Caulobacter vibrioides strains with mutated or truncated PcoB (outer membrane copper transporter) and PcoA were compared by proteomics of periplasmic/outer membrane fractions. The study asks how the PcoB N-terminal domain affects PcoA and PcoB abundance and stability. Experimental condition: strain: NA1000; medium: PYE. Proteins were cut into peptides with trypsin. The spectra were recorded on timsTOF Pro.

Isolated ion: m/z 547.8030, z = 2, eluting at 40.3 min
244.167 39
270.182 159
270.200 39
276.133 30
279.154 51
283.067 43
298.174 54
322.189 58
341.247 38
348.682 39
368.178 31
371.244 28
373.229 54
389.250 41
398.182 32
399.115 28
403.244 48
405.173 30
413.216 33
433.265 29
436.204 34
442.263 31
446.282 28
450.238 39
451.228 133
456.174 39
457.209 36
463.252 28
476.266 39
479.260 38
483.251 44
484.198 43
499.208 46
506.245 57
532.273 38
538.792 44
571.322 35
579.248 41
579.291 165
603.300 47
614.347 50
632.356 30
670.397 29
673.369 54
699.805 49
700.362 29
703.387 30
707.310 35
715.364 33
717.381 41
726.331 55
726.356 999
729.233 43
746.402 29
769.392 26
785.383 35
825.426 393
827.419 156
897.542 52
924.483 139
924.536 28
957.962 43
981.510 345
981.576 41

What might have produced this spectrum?
IGVVFQEFR 0.99

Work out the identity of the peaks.
322.189 y2; 451.228 y3; 579.291 y4; 726.356 y5; 825.426 y6; 413.216 y6^2; 924.483 y7; 981.510 y8; 270.182 b3; 538.792 precursor-H2O^2; 276.133 FQ internal; 405.173 FQE internal

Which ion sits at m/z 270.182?
At m/z 270.182 the ion is b3, which denotes the first 3 residues (IGV), charge 1+.

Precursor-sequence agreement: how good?
The m/z calculates to 547.8033, so the error is -0.5 ppm.

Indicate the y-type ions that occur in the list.
y2, y3, y4, y5, y6, y7 and y8.